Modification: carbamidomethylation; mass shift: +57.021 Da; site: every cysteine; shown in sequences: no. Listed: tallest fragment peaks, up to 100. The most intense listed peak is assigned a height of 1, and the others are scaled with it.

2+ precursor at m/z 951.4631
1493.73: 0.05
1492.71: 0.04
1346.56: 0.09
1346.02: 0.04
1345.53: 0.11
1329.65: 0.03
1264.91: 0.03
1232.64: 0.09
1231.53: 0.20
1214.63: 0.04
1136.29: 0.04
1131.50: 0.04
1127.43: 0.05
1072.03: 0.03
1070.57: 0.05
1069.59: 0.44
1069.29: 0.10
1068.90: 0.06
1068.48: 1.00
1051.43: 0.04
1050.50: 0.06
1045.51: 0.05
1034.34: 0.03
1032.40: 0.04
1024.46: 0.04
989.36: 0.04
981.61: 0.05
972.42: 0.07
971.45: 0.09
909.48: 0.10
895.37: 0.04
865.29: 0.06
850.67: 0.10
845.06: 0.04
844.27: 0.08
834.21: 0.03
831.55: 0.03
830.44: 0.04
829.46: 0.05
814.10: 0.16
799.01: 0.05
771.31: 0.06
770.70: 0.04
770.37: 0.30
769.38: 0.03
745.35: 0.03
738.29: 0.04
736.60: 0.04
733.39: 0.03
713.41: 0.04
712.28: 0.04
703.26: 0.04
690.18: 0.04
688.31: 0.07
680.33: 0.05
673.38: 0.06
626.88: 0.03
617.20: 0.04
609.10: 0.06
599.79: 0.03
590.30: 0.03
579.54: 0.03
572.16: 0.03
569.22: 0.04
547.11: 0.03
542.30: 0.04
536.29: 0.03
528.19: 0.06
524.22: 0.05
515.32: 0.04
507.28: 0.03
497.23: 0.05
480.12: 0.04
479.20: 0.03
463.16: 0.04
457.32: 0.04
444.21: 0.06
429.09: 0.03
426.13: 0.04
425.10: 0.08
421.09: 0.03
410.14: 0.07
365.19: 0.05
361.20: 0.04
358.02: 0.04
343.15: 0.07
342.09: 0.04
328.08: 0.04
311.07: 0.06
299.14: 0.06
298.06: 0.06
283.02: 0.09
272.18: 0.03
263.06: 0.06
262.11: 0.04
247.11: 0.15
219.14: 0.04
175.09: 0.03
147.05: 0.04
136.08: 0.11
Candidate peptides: {"VFYFNYPSNPTGATAPR": "confident, 99%"}
Mods: none
Molecular formula: C89H124N22O25
Calculated monoisotopic mass: 1900.9108 Da
Bond coverage: 12 of 16
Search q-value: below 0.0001
Organism: Trichodesmium erythraeum
Neutral mass: 1900.912 Da
Ions assigned: 175.09 = y1; 272.18 = y2; 343.15 = y3; 444.21 = y4; 515.32 = y5; 770.37 = y8; 971.45 = y10; 1068.48 = y11; 1231.53 = y12; 1345.53 = y13; 1492.71 = y14; 247.11 = b2; 410.14 = b3; 497.23 = y5-18; 1050.50 = y11-18; 1214.63 = y12-17; 219.14 = a2; 136.08 = Y immonium; 1232.64 = y12 iso1

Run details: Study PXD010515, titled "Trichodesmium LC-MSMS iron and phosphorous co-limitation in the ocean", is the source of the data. Derived from Trichodesmium erythraeum IMS101. Sample details: strain: IMS101. Protein cleavage by trypsin. The instrument used was Orbitrap Fusion. Fragment masses are of low resolution, good to about 0.5 m/z.